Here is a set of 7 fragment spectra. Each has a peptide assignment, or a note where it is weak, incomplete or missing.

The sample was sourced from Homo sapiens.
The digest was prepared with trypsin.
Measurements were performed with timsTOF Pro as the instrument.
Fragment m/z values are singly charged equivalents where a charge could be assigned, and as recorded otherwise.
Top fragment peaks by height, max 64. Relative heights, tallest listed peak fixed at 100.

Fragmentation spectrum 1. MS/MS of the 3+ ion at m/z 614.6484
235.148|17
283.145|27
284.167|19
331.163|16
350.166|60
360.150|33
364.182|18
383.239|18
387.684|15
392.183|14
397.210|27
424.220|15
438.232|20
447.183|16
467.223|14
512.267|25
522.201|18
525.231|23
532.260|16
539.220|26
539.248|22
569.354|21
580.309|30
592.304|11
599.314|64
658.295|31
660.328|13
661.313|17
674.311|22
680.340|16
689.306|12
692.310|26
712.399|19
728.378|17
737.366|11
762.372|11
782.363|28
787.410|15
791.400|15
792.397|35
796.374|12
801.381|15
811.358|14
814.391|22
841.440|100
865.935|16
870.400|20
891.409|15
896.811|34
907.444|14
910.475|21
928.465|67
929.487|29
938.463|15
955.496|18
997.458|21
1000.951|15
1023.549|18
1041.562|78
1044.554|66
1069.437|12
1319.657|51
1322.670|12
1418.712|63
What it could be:
1. IFYVN(deam)YLSELSEHVK, probability 95%
Protein match: Rho GTPase-activating protein 1 (ARHGAP1, Q07960)
Stretches of unproven order: I1-F2, N5-Y6, S11-E12, H13-K15
Identified fragments:
235.148|17 = ?
283.145|27 = ?
284.167|19 = ?
331.163|16 = ?
350.166|60 = ?
360.150|33 = ?
364.182|18 = ?
383.239|18 = y3
387.684|15 = ?
392.183|14 = N(deam)YL internal
397.210|27 = ?
424.220|15 = b3
438.232|20 = ?
447.183|16 = ?
467.223|14 = LSEH internal
512.267|25 = ?
522.201|18 = ?
525.231|23 = FYVN(deam) internal
532.260|16 = ?
539.220|26 = ?
539.248|22 = ?
569.354|21 = ?
580.309|30 = ?
592.304|11 = ?
599.314|64 = y5
658.295|31 = ?
660.328|13 = y11++
661.313|17 = ?
674.311|22 = ?
680.340|16 = ?
689.306|12 = ?
692.310|26 = ?
712.399|19 = y6
728.378|17 = ?
737.366|11 = ?
762.372|11 = ?
782.363|28 = ?
787.410|15 = ?
791.400|15 = y13++
792.397|35 = ?
796.374|12 = ?
801.381|15 = b6
811.358|14 = ?
814.391|22 = ?
841.440|100 = y7
865.935|16 = ?
870.400|20 = ?
891.409|15 = ?
896.811|34 = ?
907.444|14 = ?
910.475|21 = ?
928.465|67 = y8
929.487|29 = ?
938.463|15 = ?
955.496|18 = ?
997.458|21 = ?
1000.951|15 = ?
1023.549|18 = y9-H2O
1041.562|78 = y9
1044.554|66 = ?
1069.437|12 = ?
1319.657|51 = y11
1322.670|12 = ?
1418.712|63 = y12

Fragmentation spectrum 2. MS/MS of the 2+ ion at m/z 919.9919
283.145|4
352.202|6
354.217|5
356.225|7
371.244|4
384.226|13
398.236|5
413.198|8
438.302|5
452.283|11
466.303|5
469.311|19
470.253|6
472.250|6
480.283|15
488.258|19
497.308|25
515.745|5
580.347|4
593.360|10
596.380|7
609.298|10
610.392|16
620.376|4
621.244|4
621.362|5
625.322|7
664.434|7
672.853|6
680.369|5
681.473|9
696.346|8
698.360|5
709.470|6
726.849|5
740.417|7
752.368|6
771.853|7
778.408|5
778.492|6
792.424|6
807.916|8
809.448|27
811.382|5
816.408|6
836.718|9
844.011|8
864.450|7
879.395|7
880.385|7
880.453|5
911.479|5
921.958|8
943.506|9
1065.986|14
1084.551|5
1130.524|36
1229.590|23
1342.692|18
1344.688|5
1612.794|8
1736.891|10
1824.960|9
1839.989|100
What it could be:
1. LLGNVLVC(cys)VLAHHFGK, probability 90%
Protein match: Hemoglobin subunit beta (HBB, P68871)
Stretches of unproven order: C8-V9, H13-K16
Identified fragments:
283.145|4 = ?
352.202|6 = ?
354.217|5 = ?
356.225|7 = ?
371.244|4 = ?
384.226|13 = LGNV internal
398.236|5 = b4
413.198|8 = ?
438.302|5 = ?
452.283|11 = ?
466.303|5 = ?
469.311|19 = a5
470.253|6 = y4-H2O
472.250|6 = ?
480.283|15 = b5-NH3
488.258|19 = y4
497.308|25 = b5
515.745|5 = ?
580.347|4 = ?
593.360|10 = b6-NH3
596.380|7 = ?
609.298|10 = ?
610.392|16 = b6
620.376|4 = ?
621.244|4 = ?
621.362|5 = ?
625.322|7 = y5
664.434|7 = ?
672.853|6 = ?
680.369|5 = ?
681.473|9 = ?
696.346|8 = y6
698.360|5 = ?
709.470|6 = b7
726.849|5 = ?
740.417|7 = ?
752.368|6 = ?
771.853|7 = ?
778.408|5 = y13++
778.492|6 = ?
792.424|6 = y7-NH3
807.916|8 = ?
809.448|27 = y7
811.382|5 = ?
816.408|6 = ?
836.718|9 = ?
844.011|8 = ?
864.450|7 = ?
879.395|7 = ?
880.385|7 = ?
880.453|5 = ?
911.479|5 = prec-NH3++
921.958|8 = ?
943.506|9 = ?
1065.986|14 = ?
1084.551|5 = ?
1130.524|36 = y9
1229.590|23 = y10
1342.692|18 = y11
1344.688|5 = ?
1612.794|8 = y14
1736.891|10 = ?
1824.960|9 = ?
1839.989|100 = ?

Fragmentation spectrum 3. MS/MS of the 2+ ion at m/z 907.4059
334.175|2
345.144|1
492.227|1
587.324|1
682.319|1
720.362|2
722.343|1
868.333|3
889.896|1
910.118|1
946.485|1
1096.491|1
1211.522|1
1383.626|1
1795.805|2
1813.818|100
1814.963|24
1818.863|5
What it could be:
1. SQETGDLDVGGLQETDK and a sodium ion in place of a proton (+21.982 Da), position not fixed by the fragments, probability 40%
2. something else, probability 60%
Identified fragments:
334.175|2 = ?
345.144|1 = ?
492.227|1 = y4
587.324|1 = ?
682.319|1 = ?
720.362|2 = ?
722.343|1 = ?
868.333|3 = b8
889.896|1 = ?
910.118|1 = ?
946.485|1 = y9
1096.491|1 = ?
1211.522|1 = ?
1383.626|1 = ?
1795.805|2 = ?
1813.818|100 = ?
1814.963|24 = ?
1818.863|5 = ?

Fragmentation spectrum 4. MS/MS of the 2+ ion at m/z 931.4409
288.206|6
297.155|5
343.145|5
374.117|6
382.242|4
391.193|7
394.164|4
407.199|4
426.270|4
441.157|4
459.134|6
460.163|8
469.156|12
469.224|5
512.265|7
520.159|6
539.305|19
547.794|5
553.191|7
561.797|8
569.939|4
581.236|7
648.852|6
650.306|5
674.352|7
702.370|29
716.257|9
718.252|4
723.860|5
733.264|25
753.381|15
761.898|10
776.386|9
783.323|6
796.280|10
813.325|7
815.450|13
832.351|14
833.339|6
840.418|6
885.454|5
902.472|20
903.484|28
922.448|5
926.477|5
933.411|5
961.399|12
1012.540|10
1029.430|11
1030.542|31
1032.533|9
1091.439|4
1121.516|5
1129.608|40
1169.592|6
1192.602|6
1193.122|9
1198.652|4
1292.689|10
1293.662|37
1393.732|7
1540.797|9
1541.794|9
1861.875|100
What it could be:
1. C(cys)VFTYVQSLYNHLR, probability 85%
2. something else, probability 15%
Stretches of unproven order: C1-V2, N11-H12, L13-R14
Identified fragments:
288.206|6 = y2
297.155|5 = ?
343.145|5 = ?
374.117|6 = ?
382.242|4 = ?
391.193|7 = ?
394.164|4 = ?
407.199|4 = ?
426.270|4 = ?
441.157|4 = a3
459.134|6 = ?
460.163|8 = ?
469.156|12 = b3
469.224|5 = ?
512.265|7 = ?
520.159|6 = ?
539.305|19 = y4
547.794|5 = ?
553.191|7 = ?
561.797|8 = ?
569.939|4 = ?
581.236|7 = ?
648.852|6 = ?
650.306|5 = ?
674.352|7 = ?
702.370|29 = y5
716.257|9 = ?
718.252|4 = ?
723.860|5 = ?
733.264|25 = b5
753.381|15 = ?
761.898|10 = y12-H2O++
776.386|9 = ?
783.323|6 = ?
796.280|10 = ?
813.325|7 = ?
815.450|13 = y6
832.351|14 = b6
833.339|6 = ?
840.418|6 = ?
885.454|5 = y7-NH3
902.472|20 = y7
903.484|28 = ?
922.448|5 = prec-H2O++
926.477|5 = ?
933.411|5 = ?
961.399|12 = ?
1012.540|10 = y8-H2O
1029.430|11 = b8-H2O
1030.542|31 = y8
1032.533|9 = ?
1091.439|4 = ?
1121.516|5 = ?
1129.608|40 = y9
1169.592|6 = ?
1192.602|6 = ?
1193.122|9 = ?
1198.652|4 = ?
1292.689|10 = y10
1293.662|37 = ?
1393.732|7 = y11
1540.797|9 = y12
1541.794|9 = y12 13C
1861.875|100 = prec

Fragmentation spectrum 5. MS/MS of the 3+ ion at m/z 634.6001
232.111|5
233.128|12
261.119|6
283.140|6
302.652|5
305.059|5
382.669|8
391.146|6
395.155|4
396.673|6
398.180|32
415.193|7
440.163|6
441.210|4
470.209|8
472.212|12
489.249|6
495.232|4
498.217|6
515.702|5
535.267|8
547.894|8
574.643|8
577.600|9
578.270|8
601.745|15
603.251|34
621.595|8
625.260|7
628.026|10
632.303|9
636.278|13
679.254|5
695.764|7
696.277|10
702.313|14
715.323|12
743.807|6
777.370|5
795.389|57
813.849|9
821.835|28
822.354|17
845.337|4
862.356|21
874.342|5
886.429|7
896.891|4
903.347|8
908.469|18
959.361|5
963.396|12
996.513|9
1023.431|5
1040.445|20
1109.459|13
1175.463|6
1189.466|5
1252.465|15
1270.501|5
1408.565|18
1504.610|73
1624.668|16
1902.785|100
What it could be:
1. (+26)-AYHPHC(cam)FTC(cam)VMC(cam)HR, probability 85%
2. something else, probability 15%
Protein match: Lipoma-preferred partner (LPP, Q93052)
Stretches of unproven order: A1-Y2, C12-R14
Identified fragments:
232.111|5 = ?
233.128|12 = a2
261.119|6 = b2
283.140|6 = ?
302.652|5 = ?
305.059|5 = ?
382.669|8 = ?
391.146|6 = C(cam)VM internal
395.155|4 = ?
396.673|6 = b6++
398.180|32 = b3
415.193|7 = ?
440.163|6 = ?
441.210|4 = ?
470.209|8 = b7++
472.212|12 = y3
489.249|6 = ?
495.232|4 = b4
498.217|6 = ?
515.702|5 = ?
535.267|8 = ?
547.894|8 = y12+++
574.643|8 = ?
577.600|9 = ?
578.270|8 = ?
601.745|15 = ?
603.251|34 = y4
621.595|8 = ?
625.260|7 = ?
628.026|10 = ?
632.303|9 = b5
636.278|13 = ?
679.254|5 = ?
695.764|7 = y10-NH3++
696.277|10 = ?
702.313|14 = y5
715.323|12 = ?
743.807|6 = y11-H2O++
777.370|5 = ?
795.389|57 = ?
813.849|9 = ?
821.835|28 = ?
822.354|17 = ?
845.337|4 = y6-NH3
862.356|21 = y6
874.342|5 = ?
886.429|7 = ?
896.891|4 = ?
903.347|8 = ?
908.469|18 = ?
959.361|5 = ?
963.396|12 = y7
996.513|9 = ?
1023.431|5 = ?
1040.445|20 = b8
1109.459|13 = ?
1175.463|6 = ?
1189.466|5 = ?
1252.465|15 = y9-H2O
1270.501|5 = y9
1408.565|18 = ?
1504.610|73 = y11
1624.668|16 = y12-NH3
1902.785|100 = ?

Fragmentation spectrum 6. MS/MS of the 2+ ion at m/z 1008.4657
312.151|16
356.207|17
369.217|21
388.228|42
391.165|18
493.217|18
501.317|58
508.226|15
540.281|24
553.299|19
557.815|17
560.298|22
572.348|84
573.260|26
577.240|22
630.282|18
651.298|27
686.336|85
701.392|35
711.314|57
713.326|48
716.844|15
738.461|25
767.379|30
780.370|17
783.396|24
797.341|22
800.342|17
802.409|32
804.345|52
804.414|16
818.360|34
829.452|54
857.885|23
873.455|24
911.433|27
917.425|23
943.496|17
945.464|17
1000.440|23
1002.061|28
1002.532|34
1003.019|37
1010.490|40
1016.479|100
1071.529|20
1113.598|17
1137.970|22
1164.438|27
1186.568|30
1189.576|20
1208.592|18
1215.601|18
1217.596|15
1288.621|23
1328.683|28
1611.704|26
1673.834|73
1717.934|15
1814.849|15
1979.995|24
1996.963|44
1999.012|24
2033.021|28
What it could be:
1. LVSSPC(cam)C(cam)IVTSTYGWTAN, probability 60%
2. something else, probability 40%
Identified fragments:
312.151|16 = ?
356.207|17 = ?
369.217|21 = b4-H2O
388.228|42 = ?
391.165|18 = ?
493.217|18 = ?
501.317|58 = ?
508.226|15 = ?
540.281|24 = ?
553.299|19 = ?
557.815|17 = ?
560.298|22 = ?
572.348|84 = ?
573.260|26 = ?
577.240|22 = ?
630.282|18 = ?
651.298|27 = ?
686.336|85 = ?
701.392|35 = ?
711.314|57 = y6
713.326|48 = ?
716.844|15 = ?
738.461|25 = ?
767.379|30 = ?
780.370|17 = ?
783.396|24 = ?
797.341|22 = ?
800.342|17 = ?
802.409|32 = ?
804.345|52 = b7
804.414|16 = ?
818.360|34 = ?
829.452|54 = ?
857.885|23 = ?
873.455|24 = ?
911.433|27 = ?
917.425|23 = b8
943.496|17 = ?
945.464|17 = ?
1000.440|23 = y9
1002.061|28 = ?
1002.532|34 = ?
1003.019|37 = ?
1010.490|40 = ?
1016.479|100 = b9
1071.529|20 = ?
1113.598|17 = ?
1137.970|22 = ?
1164.438|27 = ?
1186.568|30 = b11-H2O
1189.576|20 = ?
1208.592|18 = ?
1215.601|18 = ?
1217.596|15 = ?
1288.621|23 = ?
1328.683|28 = ?
1611.704|26 = y14-H2O
1673.834|73 = ?
1717.934|15 = ?
1814.849|15 = ?
1979.995|24 = ?
1996.963|44 = ?
1999.012|24 = ?
2033.021|28 = ?

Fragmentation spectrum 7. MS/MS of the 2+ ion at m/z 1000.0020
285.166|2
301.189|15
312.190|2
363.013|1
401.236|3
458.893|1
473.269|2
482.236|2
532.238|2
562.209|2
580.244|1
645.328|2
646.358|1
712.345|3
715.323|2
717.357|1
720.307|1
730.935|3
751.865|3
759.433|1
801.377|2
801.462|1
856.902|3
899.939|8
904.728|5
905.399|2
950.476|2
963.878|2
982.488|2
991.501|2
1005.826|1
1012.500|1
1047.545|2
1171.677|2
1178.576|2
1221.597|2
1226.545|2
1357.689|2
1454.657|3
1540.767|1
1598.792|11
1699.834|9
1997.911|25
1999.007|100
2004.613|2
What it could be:
1. VTVTPIYTDGEGVSVSAPGK plus a sodium ion in place of a proton (+21.982 Da), site not determined, probability 40%
2. something else, probability 60%
Identified fragments:
285.166|2 = ?
301.189|15 = y3
312.190|2 = ?
363.013|1 = ?
401.236|3 = b4
458.893|1 = ?
473.269|2 = ?
482.236|2 = ?
532.238|2 = ?
562.209|2 = ?
580.244|1 = ?
645.328|2 = ?
646.358|1 = ?
712.345|3 = ?
715.323|2 = ?
717.357|1 = ?
720.307|1 = ?
730.935|3 = ?
751.865|3 = ?
759.433|1 = ?
801.377|2 = ?
801.462|1 = y9
856.902|3 = ?
899.939|8 = y18++
904.728|5 = ?
905.399|2 = ?
950.476|2 = y19++
963.878|2 = ?
982.488|2 = ?
991.501|2 = prec-NH3++
1005.826|1 = ?
1012.500|1 = ?
1047.545|2 = b10
1171.677|2 = ?
1178.576|2 = ?
1221.597|2 = ?
1226.545|2 = ?
1357.689|2 = ?
1454.657|3 = ?
1540.767|1 = b15
1598.792|11 = y16
1699.834|9 = y17
1997.911|25 = ?
1999.007|100 = prec
2004.613|2 = ?